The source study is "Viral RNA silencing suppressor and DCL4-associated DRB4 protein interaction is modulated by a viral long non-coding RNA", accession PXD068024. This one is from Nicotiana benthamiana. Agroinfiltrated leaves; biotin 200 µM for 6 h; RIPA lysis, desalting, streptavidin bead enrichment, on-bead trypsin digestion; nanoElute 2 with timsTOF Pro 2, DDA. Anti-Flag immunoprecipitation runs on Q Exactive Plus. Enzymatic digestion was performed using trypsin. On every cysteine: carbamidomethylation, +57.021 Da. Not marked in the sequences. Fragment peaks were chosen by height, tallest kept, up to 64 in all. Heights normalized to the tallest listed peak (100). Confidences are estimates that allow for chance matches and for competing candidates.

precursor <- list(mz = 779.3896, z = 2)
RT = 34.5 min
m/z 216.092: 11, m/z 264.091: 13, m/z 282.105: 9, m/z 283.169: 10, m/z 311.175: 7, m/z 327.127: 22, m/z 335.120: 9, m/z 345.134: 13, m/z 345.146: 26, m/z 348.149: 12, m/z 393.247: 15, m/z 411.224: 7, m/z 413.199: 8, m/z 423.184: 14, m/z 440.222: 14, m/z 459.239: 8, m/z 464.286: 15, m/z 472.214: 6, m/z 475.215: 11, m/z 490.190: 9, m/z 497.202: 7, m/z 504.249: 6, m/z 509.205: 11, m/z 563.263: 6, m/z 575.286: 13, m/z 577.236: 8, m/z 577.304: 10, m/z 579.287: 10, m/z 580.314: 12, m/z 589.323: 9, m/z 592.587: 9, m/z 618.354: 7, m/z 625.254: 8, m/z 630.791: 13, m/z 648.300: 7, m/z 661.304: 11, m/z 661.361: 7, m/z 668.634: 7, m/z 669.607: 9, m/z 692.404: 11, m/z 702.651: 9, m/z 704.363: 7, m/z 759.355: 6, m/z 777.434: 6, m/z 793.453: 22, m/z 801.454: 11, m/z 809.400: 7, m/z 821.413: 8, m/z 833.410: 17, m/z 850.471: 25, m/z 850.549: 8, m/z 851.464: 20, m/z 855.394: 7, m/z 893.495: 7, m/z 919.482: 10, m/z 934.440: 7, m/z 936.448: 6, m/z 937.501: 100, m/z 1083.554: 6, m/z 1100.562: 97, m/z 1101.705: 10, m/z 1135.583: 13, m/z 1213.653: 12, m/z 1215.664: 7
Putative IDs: {"GASEIYSGTIDAFVK": "99%"}
Molecular formula: C70H108N16O24
Calculated mass: 1556.7722 Da
Precursor error: -4.9 ppm
Bonds covered: 8 of 14
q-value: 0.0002
Protein match: Protein MITOFERRINLIKE 1, chloroplastic (LOC104220724, A0A1U7VUA4)
Residues the ladder does not order: G1-E4, I10-D11, F13-K15
Fragment matches:
327.127  b4-H2O
345.146  b4
393.247  y3
440.222  b5-H2O
464.286  y4
692.404  y6
793.453  y7
850.471  y8
919.482  y9-H2O
937.501  y9
1083.554  y10-NH3
1100.562  y10
1213.653  y11